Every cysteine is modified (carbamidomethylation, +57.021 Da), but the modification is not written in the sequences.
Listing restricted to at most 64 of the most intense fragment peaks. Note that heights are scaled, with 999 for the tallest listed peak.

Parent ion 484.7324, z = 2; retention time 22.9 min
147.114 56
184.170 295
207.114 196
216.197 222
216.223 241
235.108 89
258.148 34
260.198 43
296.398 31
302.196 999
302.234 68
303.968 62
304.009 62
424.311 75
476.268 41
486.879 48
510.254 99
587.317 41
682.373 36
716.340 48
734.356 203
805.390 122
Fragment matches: [(147.114, "y1"), (260.198, "y2"), (476.268, "y4"), (734.356, "y6"), (805.390, "y7"), (235.108, "b2"), (716.340, "y6-H2O"), (207.114, "a2")]
What it could be: {"YAEESEIK": "99%"}
Elemental formula: C42H65N9O17 | Precursor mass error: +0.4 ppm | Source protein: CSC1-like protein 2 isoform X1 (tmem63ba, A0AC58H343) | Protein positions: 253-260

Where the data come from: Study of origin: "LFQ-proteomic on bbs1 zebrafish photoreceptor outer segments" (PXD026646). organism=Danio rerio. The protein sample was treated with trypsin for digestion. Measured on Q Exactive HF (HCD).